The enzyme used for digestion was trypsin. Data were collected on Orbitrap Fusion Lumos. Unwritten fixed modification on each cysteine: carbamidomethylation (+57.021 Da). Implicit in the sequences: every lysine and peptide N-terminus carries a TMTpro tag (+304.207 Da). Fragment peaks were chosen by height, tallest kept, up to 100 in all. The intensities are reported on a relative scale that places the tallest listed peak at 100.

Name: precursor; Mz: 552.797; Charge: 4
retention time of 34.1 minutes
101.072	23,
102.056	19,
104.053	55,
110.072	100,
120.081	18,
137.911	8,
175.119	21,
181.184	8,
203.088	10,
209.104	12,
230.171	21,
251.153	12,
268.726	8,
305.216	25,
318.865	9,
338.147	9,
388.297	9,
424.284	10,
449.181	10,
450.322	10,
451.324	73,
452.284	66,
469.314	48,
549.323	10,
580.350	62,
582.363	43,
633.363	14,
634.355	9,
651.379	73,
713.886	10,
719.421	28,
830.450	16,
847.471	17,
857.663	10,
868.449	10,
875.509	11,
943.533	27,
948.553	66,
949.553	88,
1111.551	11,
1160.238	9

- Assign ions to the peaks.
  Imm-Q: 101.072
Imm-E: 102.056
Imm-M: 104.053
Imm-H: 110.072
Imm-F: 120.081
internal AM: 203.088
internal AH: 209.104
internal HL: 251.153
whole tag: 305.216
internal EAH: 338.147
a1: 424.284
y1: 451.324
b1: 452.284
y6(2+): 549.323
b2: 580.350
y2: 582.363
b3-H2O: 633.363
b3-NH3: 634.355
b3: 651.379
y9(2+): 713.886
y3: 719.421
y4-NH3: 830.450
y4: 847.471
y5-NH3: 943.533
b7: 1111.551

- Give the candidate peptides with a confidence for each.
  FQAMEEAHLQHMK
Estimated probability: 99%